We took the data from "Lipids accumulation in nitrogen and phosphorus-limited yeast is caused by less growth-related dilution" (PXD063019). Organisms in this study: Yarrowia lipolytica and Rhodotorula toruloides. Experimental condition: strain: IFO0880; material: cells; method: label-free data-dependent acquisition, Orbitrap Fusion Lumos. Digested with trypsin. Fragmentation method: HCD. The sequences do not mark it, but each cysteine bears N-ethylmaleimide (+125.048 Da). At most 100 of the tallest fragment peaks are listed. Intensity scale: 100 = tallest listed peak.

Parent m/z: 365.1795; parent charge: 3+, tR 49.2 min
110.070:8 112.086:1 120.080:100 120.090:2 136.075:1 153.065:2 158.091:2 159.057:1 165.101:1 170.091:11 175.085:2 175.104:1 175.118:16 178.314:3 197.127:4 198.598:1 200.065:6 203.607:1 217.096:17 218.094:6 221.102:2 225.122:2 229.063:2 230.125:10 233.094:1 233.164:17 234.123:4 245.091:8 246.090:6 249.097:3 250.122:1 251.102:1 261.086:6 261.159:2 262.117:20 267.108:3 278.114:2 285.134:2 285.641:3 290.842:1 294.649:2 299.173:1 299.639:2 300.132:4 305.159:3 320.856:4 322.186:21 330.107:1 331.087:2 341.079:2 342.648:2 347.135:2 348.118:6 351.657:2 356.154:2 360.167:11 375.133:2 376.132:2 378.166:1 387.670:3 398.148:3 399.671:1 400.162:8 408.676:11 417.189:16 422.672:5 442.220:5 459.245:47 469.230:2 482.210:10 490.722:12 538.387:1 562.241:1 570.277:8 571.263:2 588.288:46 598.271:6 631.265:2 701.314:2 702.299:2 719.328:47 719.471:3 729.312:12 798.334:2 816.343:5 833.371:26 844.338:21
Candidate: LFNMEHFR (confidence 0.99)
Modified residues: none
Elemental formula: C50H72N14O12S
Cleavages seen: 7 of 7
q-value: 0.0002
Fragment assignments: 175.118 y1; 322.186 y2; 459.245 y3; 230.125 y3++; 588.288 y4; 294.649 y4++; 719.328 y5; 360.167 y5++; 833.371 y6; 417.189 y6++; 490.722 y7++; 261.159 b2; 158.091 y1-NH3; 305.159 y2-NH3; 442.220 y3-NH3; 570.277 y4-H2O; 571.263 y4-NH3; 285.641 y4-H2O++; 701.314 y5-H2O; 702.299 y5-NH3; 351.657 y5-NH3++; 816.343 y6-NH3; 408.676 y6-NH3++; 482.210 y7-NH3++; 378.166 b6-NH3++; 233.164 a2; 218.094 int NM-CO; 234.123 int FN-CO; 246.090 int NM; 249.097 int EH-H2O; 262.117 int FN; 267.108 int EH; 285.134 int HF; 375.133 int NME; 398.148 int MEH; 110.070 imm(H); 112.086 imm(R-NH3); 120.080 imm(F)